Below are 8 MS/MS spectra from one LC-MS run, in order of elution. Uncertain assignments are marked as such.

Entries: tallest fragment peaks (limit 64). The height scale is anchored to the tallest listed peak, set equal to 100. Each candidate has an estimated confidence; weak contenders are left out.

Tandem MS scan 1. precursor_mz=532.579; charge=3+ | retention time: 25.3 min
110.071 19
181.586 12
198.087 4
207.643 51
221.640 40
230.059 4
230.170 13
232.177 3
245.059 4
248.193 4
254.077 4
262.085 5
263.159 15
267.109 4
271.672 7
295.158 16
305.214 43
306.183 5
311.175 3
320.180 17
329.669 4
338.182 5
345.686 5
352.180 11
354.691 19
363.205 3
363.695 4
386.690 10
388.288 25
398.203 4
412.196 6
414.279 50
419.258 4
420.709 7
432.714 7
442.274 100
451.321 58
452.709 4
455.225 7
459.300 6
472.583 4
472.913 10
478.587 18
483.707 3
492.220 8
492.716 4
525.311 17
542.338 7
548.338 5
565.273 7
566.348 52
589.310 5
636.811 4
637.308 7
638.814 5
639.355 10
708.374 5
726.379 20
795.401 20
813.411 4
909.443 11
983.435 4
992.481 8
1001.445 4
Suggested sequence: (tmtpro)-HM(ox)NS(ph)C(cam)DK(tmtpro) - 0.99
Modified residues: a TMTpro tag on the N-terminus, oxidation on M2, phosphorylation on S4, carbamidomethylation on C5 and a TMTpro tag on K7
Bond coverage: 6 of 6
Ions assigned:
110.071 → Imm-H
221.640 → b1++
262.085 → int. M(ox)N
295.158 → b2++
305.214 → tag ion
352.180 → b3++
354.691 → y3-H2O++
363.695 → y3++
386.690 → b4-H3PO4++
398.203 → y4-H3PO4++
414.279 → a1
442.274 → b1
451.321 → y1
455.225 → y5-H3PO4++
525.311 → b2-CH4SO
548.338 → y2-H2O
566.348 → y2
589.310 → b2
639.355 → b3-CH4SO
708.374 → y3-H2O
726.379 → y3
795.401 → y4-H3PO4
909.443 → y5-H3PO4

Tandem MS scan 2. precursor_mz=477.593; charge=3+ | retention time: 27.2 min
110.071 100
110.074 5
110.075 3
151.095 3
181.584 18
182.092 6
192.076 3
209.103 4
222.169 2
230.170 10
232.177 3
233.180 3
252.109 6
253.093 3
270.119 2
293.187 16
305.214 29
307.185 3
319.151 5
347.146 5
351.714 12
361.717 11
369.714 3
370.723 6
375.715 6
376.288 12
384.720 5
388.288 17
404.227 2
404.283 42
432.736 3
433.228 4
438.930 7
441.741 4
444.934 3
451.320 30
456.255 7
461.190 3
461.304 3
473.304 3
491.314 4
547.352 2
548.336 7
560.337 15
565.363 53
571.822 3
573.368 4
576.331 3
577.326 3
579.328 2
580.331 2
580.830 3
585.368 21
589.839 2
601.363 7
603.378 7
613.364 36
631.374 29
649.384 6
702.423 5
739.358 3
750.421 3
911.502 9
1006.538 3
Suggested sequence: (tmtpro)-VSS(ph)AHNK(tmtpro) - 0.95
Modified residues: a TMTpro tag on the N-terminus, phosphorylation on S3 and a TMTpro tag on K7
Bond coverage: 5 of 6
Ions assigned:
110.071 → Imm-H
209.103 → int. AH
252.109 → int. HN
305.214 → tag ion
351.714 → y3++
376.288 → a1
384.720 → b5-H3PO4++
404.283 → b1
441.741 → b6-H3PO4++
444.934 → prec-H3PO4+++
451.320 → y1
473.304 → b2-H2O
491.314 → b2
547.352 → y2-H2O
548.336 → y2-NH3
560.337 → b3-H3PO4
565.363 → y2
631.374 → b4-H3PO4
702.423 → y3

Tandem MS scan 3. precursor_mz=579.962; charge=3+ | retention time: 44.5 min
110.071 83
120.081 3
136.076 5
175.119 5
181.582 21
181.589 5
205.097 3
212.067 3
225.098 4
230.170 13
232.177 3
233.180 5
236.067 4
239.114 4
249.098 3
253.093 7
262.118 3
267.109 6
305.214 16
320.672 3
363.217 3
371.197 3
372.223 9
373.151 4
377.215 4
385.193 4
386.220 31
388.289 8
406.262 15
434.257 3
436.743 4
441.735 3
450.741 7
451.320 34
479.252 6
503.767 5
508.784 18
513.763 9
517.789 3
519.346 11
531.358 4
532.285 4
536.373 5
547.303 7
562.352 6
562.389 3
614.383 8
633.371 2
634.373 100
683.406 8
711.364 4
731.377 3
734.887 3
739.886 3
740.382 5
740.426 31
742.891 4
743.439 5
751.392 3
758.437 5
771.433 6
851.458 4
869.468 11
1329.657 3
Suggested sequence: (tmtpro)-TIDHEGS(ph)YK(tmtpro) - 0.99
Modified residues: a TMTpro tag on the N-terminus, phosphorylation on S7 and a TMTpro tag on K9
Bond coverage: 8 of 8
Ions assigned:
110.071 → Imm-H
136.076 → Imm-Y
225.098 → int. DH-CO
239.114 → int. HE-CO
249.098 → int. HE-H2O
253.093 → int. DH
267.109 → int. HE
305.214 → tag ion
377.215 → b4-H2O++
386.220 → b4++
406.262 → b1
441.735 → b5-H2O++
450.741 → b5++
451.320 → y1
479.252 → b6++
503.767 → y6-H3PO4++
513.763 → b7-H3PO4++
519.346 → b2
547.303 → prec-H3PO4+++
614.383 → y2
634.373 → b3
683.406 → y3-H3PO4
740.426 → y4-H3PO4
743.439 → a4
771.433 → b4
869.468 → y5-H3PO4

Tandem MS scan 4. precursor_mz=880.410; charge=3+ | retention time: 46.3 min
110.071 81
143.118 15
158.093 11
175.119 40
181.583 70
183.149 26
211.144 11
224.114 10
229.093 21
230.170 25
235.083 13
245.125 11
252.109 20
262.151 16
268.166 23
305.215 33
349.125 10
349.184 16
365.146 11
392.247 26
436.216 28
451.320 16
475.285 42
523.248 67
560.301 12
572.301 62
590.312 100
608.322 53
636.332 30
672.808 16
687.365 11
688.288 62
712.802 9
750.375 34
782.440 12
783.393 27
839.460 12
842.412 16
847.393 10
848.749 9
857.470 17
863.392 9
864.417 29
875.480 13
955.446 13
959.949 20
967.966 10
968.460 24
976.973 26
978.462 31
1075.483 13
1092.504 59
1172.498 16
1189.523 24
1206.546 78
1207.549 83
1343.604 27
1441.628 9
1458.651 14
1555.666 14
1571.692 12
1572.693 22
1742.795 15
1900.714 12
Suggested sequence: (tmtpro)-ST(ph)DPIGINNHNNNNNLSSSSR - 0.95
Modified residues: a TMTpro tag on the N-terminus and phosphorylation on T2
Bond coverage: 16 of 20
Ions assigned:
110.071 → Imm-H
158.093 → y1-NH3
175.119 → y1
183.149 → int. PI-CO
211.144 → int. PI
224.114 → int. NH-CO
229.093 → int. NN
245.125 → y2-NH3
252.109 → int. NH
262.151 → y2
268.166 → int. PIG
305.215 → tag ion
349.184 → y3
392.247 → b1
436.216 → y4
475.285 → b2-H3PO4
523.248 → y5
590.312 → b3-H3PO4
636.332 → y6
687.365 → b4-H3PO4
688.288 → b3
750.375 → y7
847.393 → y8-NH3
857.470 → b6-H3PO4
864.417 → y8
955.446 → b6
967.966 → y18-NH3++
978.462 → y9
1075.483 → y10-NH3
1092.504 → y10
1206.546 → y11
1207.549 → y11 13C
1343.604 → y12
1571.692 → y14

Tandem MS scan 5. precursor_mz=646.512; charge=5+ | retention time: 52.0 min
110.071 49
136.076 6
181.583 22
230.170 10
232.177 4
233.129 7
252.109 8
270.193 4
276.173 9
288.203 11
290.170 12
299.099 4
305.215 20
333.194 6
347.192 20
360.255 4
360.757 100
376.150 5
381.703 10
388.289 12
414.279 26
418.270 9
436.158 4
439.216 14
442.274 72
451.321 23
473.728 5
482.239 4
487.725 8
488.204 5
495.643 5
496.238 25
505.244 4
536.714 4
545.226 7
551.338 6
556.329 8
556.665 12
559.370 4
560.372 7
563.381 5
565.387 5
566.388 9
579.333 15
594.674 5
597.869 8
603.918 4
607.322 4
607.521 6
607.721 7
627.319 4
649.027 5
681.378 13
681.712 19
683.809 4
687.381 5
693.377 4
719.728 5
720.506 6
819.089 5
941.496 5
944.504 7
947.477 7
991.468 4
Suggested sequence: (tmtpro)-HHNS(ph)DNPYDNS(ph)TK(tmtpro)DDIRK(tmtpro) - 0.60; else (tmtpro)-HHNS(ph)DNPYDNST(ph)K(tmtpro)DDIRK(tmtpro) - 0.40
Too few site-determining ions to place the modification firmly.
Ions assigned for the first candidate:
110.071 → Imm-H
136.076 → Imm-Y
252.109 → int. HN
270.193 → int. IR
290.170 → b2++
305.215 → tag ion
347.192 → b3++
360.757 → y3++
376.150 → int. PYD
381.703 → b4-H3PO4++
414.279 → a1
418.270 → y4++
439.216 → b5-H3PO4++
442.274 → b1
451.321 → y1
488.204 → b5++
496.238 → b6-H3PO4++
536.714 → b6-NH3++
545.226 → b6++
551.338 → a2
579.333 → b2
683.809 → b9-H3PO4++
693.377 → b3
720.506 → y3
991.468 → b6-H3PO4

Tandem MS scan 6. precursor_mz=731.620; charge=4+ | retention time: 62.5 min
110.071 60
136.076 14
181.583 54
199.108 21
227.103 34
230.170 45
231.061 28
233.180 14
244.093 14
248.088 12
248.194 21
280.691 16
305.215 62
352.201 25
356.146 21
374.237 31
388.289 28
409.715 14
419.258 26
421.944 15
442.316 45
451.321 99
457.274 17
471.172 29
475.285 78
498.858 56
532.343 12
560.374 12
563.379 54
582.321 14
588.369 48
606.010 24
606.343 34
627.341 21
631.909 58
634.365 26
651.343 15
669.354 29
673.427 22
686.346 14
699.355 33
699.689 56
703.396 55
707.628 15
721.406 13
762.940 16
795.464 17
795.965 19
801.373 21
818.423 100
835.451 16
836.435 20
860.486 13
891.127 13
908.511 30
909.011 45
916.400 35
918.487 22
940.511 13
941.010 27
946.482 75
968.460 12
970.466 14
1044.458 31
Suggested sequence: (tmtpro)-S(ph)TLDDQPEEDM(ox)HEIK(tmtpro)K(tmtpro) - 0.90; else (tmtpro)-ST(ph)LDDQPEEDM(ox)HEIK(tmtpro)K(tmtpro) - 0.10
Too few site-determining ions to place the modification firmly.
Modified residues: a TMTpro tag on the N-terminus, phosphorylation on S1, oxidation on M11, a TMTpro tag on K15 and a TMTpro tag on K16
Bond coverage: 10 of 15
Ions assigned for the first candidate:
110.071 → Imm-H
199.108 → int. PE-CO
227.103 → int. PE
231.061 → int. DD
244.093 → int. DQ
305.215 → tag ion
356.146 → int. PEE
442.316 → y2++
451.321 → y1
471.172 → int. PEED
475.285 → b2-H3PO4
498.858 → y3++
563.379 → y4++
588.369 → b3-H3PO4
627.341 → y10+++
631.909 → y5++
686.346 → b3
703.396 → b4-H3PO4
762.940 → y7++
801.373 → b4
818.423 → b5-H3PO4
908.511 → y10-CH4SO++
909.011 → y10-CH4SO++ 13C
916.400 → b5
940.511 → y10++
941.010 → y10++ 13C
946.482 → b6-H3PO4
1044.458 → b6

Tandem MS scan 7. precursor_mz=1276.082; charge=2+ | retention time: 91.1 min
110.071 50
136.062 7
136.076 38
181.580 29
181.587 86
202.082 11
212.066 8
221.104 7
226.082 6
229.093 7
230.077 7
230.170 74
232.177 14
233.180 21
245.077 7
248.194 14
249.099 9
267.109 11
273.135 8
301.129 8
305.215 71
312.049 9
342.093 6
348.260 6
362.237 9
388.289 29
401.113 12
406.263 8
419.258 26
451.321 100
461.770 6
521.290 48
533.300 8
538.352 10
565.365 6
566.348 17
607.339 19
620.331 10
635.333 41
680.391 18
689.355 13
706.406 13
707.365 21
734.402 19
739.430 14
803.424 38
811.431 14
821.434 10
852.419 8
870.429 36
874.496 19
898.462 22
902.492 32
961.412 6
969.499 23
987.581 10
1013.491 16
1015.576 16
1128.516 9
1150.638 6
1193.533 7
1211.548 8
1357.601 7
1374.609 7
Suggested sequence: (tmtpro)-TDNVS(ph)VIYM(ox)DDSMNDK(tmtpro) - 0.98
Modified residues: a TMTpro tag on the N-terminus, phosphorylation on S5, oxidation on M9 and a TMTpro tag on K16
Bond coverage: 11 of 15
Ions assigned:
136.076 → Imm-Y
305.215 → tag ion
406.263 → b1
451.321 → y1
521.290 → b2
566.348 → y2
607.339 → a3
635.333 → b3
680.391 → y3
706.406 → a4
734.402 → b4
803.424 → b5-H3PO4
811.431 → y4
898.462 → y5
902.492 → b6-H3PO4
1013.491 → y6
1015.576 → b7-H3PO4
1128.516 → y7
1211.548 → y8-CH4SO

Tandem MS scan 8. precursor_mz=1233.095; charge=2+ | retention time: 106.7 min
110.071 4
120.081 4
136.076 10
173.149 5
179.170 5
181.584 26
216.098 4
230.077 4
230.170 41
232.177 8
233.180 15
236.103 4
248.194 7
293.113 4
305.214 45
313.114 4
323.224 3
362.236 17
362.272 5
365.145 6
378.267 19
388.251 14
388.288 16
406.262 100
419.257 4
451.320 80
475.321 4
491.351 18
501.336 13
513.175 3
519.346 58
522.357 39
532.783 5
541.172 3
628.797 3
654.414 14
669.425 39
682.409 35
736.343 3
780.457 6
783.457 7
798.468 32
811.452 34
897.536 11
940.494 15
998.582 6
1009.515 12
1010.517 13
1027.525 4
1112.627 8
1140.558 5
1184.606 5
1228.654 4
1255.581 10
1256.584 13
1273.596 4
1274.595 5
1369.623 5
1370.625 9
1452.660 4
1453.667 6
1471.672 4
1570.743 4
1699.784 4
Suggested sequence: (tmtpro)-TIYEES(ph)MDNTVEFAK(tmtpro) - 0.99
Modified residues: a TMTpro tag on the N-terminus, phosphorylation on S6 and a TMTpro tag on K15
Bond coverage: 12 of 14
Ions assigned:
120.081 → Imm-F
136.076 → Imm-Y
216.098 → int. NT
230.077 → int. DN
293.113 → int. YE
305.214 → tag ion
378.267 → a1
406.262 → b1
451.320 → y1
491.351 → a2
501.336 → b2-H2O
519.346 → b2
522.357 → y2
654.414 → a3
669.425 → y3
682.409 → b3
780.457 → y4-H2O
783.457 → a4
798.468 → y4
811.452 → b4
897.536 → y5
940.494 → b5
998.582 → y6
1009.515 → b6-H3PO4
1010.517 → b6-H3PO4 13C
1112.627 → y7
1140.558 → b7-H3PO4
1255.581 → b8-H3PO4
1256.584 → b8-H3PO4 13C
1369.623 → b9-H3PO4

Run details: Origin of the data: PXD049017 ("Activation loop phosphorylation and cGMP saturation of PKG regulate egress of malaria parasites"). The sample comes from Plasmodium falciparum 3D7. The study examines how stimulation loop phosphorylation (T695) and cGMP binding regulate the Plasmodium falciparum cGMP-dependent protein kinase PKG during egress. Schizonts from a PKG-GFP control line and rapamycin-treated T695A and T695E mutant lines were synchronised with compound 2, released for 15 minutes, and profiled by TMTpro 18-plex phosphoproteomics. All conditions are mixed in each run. The peptides result from digestion with trypsin. The instrument was Orbitrap Eclipse, and the fragmentation method was HCD.